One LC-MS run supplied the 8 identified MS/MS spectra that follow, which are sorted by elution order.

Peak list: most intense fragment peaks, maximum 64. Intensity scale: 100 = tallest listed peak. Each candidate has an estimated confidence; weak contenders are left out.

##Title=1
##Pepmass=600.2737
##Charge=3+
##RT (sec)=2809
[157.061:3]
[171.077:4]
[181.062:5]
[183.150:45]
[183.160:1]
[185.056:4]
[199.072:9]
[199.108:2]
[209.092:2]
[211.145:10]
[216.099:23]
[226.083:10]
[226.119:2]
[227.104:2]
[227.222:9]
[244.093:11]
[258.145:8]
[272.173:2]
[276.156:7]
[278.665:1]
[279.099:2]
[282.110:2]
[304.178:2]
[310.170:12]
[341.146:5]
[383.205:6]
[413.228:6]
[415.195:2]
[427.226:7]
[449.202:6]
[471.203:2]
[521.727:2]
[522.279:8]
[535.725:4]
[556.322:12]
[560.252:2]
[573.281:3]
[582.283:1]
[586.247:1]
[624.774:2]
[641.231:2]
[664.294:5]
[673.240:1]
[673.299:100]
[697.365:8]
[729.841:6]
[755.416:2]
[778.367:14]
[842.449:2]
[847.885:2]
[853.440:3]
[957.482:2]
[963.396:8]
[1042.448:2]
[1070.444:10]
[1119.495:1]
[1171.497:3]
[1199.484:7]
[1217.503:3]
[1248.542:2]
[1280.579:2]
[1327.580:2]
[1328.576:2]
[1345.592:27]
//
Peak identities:
  673.299 y11 2+
  183.150 int. PI-CO
  1345.592 y11
  216.099 a2
  778.367 y13 2+
  244.093 b2
  211.145 int. PI
  226.083 b2-H2O
  963.396 y8
  258.145 y2-H2O
  276.156 y2
  383.205 int. PER
  729.841 y12 2+
  341.146 b3
  664.294 y11-H2O 2+
  641.231 y5
  1248.542 y10
  1328.576 y11-NH3
  199.108 int. EP-CO
  624.774 y10 2+
  1327.580 y11-H2O
  226.119 int. PQ
  227.104 int. EP
  209.092 int. EP-H2O
  560.252 y9 2+
  1119.495 y9
Suggested sequence: NEPIPERPPQC[+45.9877]SEEK
Confidence in the match: 90%

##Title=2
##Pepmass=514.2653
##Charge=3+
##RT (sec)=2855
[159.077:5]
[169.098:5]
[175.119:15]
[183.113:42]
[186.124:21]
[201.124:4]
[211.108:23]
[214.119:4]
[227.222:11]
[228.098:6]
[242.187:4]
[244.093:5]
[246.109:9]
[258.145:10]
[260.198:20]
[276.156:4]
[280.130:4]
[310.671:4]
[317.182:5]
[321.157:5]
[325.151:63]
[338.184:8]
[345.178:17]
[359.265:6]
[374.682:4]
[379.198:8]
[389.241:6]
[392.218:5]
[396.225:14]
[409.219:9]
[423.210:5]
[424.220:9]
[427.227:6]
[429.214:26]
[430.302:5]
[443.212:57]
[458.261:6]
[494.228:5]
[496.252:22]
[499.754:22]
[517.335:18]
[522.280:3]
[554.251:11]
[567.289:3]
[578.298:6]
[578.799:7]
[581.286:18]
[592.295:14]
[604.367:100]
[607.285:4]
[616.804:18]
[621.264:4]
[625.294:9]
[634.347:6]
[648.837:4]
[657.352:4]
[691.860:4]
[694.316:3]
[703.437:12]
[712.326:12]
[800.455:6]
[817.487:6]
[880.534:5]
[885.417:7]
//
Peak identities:
  258.145 y2-H2O
  246.109 a3
  634.347 y11 2+
  389.241 y3
  159.077 b2
  880.534 y7
  276.156 y2
  691.860 y12 2+
Suggested sequence: ASDGAMQHQLLLEK
Confidence in the match: 90%
Likely co-fragmented peptide: RHEMPPHIYAISESAYR, charge 4, m/z 515.01; its peaks: y1 175.119, y2 338.184, y3 409.219, b3 423.210, y4 496.252, b4 554.251, y5 625.294, y6 712.326, b7 885.417

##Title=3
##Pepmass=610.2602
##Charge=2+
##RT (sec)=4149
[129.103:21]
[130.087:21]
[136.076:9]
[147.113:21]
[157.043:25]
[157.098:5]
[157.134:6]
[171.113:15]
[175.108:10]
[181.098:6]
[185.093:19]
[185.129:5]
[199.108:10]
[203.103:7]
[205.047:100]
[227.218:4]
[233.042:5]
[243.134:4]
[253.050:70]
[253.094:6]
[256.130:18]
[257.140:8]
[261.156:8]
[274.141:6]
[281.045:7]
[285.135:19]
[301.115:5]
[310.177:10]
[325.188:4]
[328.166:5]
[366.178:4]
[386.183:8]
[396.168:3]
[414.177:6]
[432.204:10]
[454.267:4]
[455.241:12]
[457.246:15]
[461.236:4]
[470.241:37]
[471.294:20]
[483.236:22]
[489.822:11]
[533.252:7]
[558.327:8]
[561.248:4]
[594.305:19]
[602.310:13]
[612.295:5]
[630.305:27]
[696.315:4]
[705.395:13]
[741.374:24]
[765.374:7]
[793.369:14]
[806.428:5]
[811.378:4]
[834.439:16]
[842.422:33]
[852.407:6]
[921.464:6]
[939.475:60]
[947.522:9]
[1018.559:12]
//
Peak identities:
  253.050 a2
  939.475 y7
  470.241 y7 2+
  842.422 y6
  630.305 int. PTFHF
  741.374 y5
  483.236 int. PTFH
  129.103 y1-H2O
  147.113 y1
  130.087 y1-NH3
  594.305 y4
  457.246 y3
  793.369 int. PTFHFY
  432.204 int. FHF
  310.177 y2
  136.076 immonium Y
  386.183 int. TFH
  281.045 b2
  533.252 int. TFHF
  921.464 y7-H2O
  461.236 y7-H2O 2+
Suggested sequence: C[+45.9877]MPTFHFYK
Confidence in the match: 90%
Likely co-fragmented peptide: TTALEFSPLNK, charge 2, m/z 610.83; its peaks: b2 203.103, y2 261.156, b3 274.141, y4 471.294, y5 558.327, y6 705.395, y7 834.439, y8 947.522, y9 1018.559

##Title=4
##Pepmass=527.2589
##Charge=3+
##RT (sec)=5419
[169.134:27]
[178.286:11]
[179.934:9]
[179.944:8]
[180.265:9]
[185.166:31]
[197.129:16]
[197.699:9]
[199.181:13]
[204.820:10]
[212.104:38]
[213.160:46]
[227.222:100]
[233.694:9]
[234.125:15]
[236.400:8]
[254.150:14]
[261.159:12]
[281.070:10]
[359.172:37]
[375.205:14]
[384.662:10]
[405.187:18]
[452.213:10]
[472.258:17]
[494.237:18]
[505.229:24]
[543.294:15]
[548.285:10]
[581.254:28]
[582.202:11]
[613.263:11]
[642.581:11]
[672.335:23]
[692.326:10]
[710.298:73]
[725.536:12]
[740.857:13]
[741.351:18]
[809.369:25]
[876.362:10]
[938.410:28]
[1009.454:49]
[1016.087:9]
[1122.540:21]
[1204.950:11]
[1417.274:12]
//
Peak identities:
  710.298 y5
  1009.454 y8
  359.172 int. PNF
  938.410 y7
  581.254 y4
  169.134 a2
  809.369 y6
  505.229 y8 2+
  672.335 int. PNFLAE
  1122.540 y9
  494.237 y12 3+
  405.187 y6 2+
  472.258 int. PNFL
  197.129 b2
  543.294 int. PNFLA
  375.205 int. NFL
  740.857 y12 2+
  692.326 y11 2+
  452.213 y3
Suggested sequence: VPNFLAEVEEC[+45.9877]RK
Confidence in the match: 90%

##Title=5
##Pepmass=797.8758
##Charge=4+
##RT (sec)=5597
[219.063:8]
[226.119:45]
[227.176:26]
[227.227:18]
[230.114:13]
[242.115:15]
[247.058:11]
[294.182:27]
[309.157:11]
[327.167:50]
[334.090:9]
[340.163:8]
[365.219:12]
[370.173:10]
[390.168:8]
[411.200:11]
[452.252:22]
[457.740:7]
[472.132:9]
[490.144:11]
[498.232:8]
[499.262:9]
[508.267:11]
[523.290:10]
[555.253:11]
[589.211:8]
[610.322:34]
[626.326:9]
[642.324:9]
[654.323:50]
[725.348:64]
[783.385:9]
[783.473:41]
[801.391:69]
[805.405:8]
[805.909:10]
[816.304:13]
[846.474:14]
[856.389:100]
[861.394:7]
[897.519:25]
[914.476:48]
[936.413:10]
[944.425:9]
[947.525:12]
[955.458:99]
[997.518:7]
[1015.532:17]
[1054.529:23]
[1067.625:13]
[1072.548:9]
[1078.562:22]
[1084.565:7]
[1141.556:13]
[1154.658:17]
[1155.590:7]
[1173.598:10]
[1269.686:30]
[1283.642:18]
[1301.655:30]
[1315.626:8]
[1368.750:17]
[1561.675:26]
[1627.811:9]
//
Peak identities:
  856.389 y8
  955.458 y9
  801.391 b8
  725.348 y7
  327.167 int. TQP
  654.323 b7
  914.476 b9
  226.119 int. QP
  610.322 y6
  1301.655 b13
  294.182 y2
  1561.675 y15
  1054.529 y10
  452.252 y4
  1283.642 b13-H2O
  1015.532 b10
  230.114 int. TQ
  1141.556 y11
  365.219 y3
  508.267 b10 2+
  411.200 b4
  309.157 int. TQP-H2O
  555.253 b6
  247.058 int. PC[+45.9877]
  523.290 y5
  805.909 b16-H2O 2+ 13C
  1173.598 b12
  642.324 b13-H2O 2+
  1627.811 b16
  1072.548 b11
  626.326 a7
  783.385 b8-H2O
  334.090 int. PC[+45.9877]S
  944.425 y18 2+
  499.262 b10-H2O 2+
  805.405 b16-H2O 2+
  219.063 int. PC[+45.9877]-CO
  340.163 b3
  498.232 b5
  1315.626 y13
  997.518 b10-H2O
  457.740 b9 2+
  1155.590 b12-H2O
Suggested sequence: TTHASGVFLTGTQPQTPC[+45.9877]SSSVVMDSASAFK
Confidence in the match: 90%

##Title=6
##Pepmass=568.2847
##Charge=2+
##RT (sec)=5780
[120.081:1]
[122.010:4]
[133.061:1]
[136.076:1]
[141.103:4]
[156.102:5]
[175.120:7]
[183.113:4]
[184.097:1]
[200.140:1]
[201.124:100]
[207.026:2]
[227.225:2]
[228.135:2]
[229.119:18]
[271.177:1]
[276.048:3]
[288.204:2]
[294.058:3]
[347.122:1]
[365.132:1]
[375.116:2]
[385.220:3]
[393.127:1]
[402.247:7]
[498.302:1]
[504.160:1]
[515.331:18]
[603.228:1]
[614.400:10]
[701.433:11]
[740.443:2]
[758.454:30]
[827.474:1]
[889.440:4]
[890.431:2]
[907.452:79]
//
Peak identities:
  201.124 a2
  907.452 y8
  758.454 y7
  229.119 b2
  515.331 y4
  701.433 y6
  614.400 y5
  402.247 y3
  175.120 y1
  889.440 y8-H2O
  385.220 y3-NH3
  276.048 int. C[+45.9877]GS-H2O
  294.058 int. C[+45.9877]GS
  228.135 int. IN
  207.026 int. C[+45.9877]G
  288.204 y2
  890.431 y8-NH3
  740.443 y7-H2O
  393.127 int. C[+45.9877]GSV
  271.177 y2-NH3
  504.160 b5-H2O
  603.228 b6-H2O
  498.302 y4-NH3
  200.140 int. IN-CO
Suggested sequence: DIC[+45.9877]GSVINIR
Confidence in the match: 90%

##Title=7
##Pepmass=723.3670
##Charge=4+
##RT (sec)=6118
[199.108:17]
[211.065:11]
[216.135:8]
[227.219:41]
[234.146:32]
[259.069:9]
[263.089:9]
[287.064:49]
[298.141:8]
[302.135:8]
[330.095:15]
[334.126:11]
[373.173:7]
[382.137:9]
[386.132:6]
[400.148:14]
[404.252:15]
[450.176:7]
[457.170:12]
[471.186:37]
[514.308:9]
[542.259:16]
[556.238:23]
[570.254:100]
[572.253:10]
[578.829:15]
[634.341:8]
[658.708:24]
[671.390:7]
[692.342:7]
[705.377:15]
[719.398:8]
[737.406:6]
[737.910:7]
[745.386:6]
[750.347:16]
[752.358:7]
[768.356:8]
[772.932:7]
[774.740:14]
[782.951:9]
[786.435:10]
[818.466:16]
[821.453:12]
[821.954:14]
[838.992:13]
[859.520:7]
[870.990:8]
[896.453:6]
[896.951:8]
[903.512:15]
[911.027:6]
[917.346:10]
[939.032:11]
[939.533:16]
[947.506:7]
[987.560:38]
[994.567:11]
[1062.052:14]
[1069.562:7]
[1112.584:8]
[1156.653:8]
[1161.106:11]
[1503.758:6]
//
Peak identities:
  570.254 b5
  287.064 b2
  987.560 y18 2+
  471.186 b4
  234.146 y2
  658.708 y18 3+
  199.108 int. PT
  818.466 y8
  750.347 b7-H2O
  939.533 y17 2+ 13C
  542.259 a5
  705.377 y7
  903.512 y16 2+
  404.252 y4
  400.148 b3
  1062.052 y19 2+
  838.992 y15 2+
  1161.106 y21 2+
  334.126 int. C[+45.9877]IA
  939.032 y17 2+
  917.346 b8
  382.137 b3-H2O
  259.069 a2
  263.089 int. C[+45.9877]I
  298.141 int. PAE
  768.356 b7
  634.341 y6
  1112.584 y20 2+
  302.135 int. ATE
  216.135 y2-H2O
  947.506 y9
  373.173 int. ATEA
  450.176 b8-H2O 2+
Suggested sequence: HC[+45.9877]IAVPTC[+45.9877]PAELLRPIHEIATEAVSK
Confidence in the match: 90%

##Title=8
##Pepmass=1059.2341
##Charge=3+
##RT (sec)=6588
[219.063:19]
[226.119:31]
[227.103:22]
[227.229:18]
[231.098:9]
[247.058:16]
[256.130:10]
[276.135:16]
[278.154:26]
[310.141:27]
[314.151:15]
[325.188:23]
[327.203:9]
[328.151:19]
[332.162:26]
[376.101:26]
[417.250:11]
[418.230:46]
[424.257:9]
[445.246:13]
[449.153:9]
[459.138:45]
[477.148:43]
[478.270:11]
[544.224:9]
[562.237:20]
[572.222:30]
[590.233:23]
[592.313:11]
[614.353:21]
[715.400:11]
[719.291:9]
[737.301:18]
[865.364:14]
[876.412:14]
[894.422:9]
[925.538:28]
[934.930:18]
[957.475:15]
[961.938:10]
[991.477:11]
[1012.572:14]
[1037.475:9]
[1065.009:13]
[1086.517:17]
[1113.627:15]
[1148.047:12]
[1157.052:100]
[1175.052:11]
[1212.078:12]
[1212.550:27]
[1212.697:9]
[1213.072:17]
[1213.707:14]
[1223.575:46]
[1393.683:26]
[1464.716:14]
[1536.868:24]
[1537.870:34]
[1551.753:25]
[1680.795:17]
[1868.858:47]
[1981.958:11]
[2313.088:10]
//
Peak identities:
  418.230 y4
  1537.870 y15 13C
  925.538 y9
  1536.868 y15
  614.353 y6
  1113.627 y11
  1012.572 y10
  876.412 b8-H2O
  991.477 b9
  715.400 y7
  327.203 b3
  894.422 b8
  1212.697 y12
Suggested sequence: QVVYESSTPYVSVSLPQVVTSPLTPVPSSK
Confidence in the match: 90%

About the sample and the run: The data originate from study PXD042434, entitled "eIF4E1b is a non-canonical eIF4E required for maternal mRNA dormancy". This sample is of Danio rerio origin. The study asks how the germline-specific cap-binding protein eIF4E1b stores and represses maternal mRNAs in zebrafish. Interaction partners were identified by anti-GFP immunoprecipitation with mass spectrometry from oocytes and embryos expressing GFP-tagged eIF4E1b or eIF4E1c, with wild-type lysates as bead controls. TMT proteomics of embryo stages and proteomics of mutant gonads were also performed. For digestion, trypsin was used. Fragmented using HCD.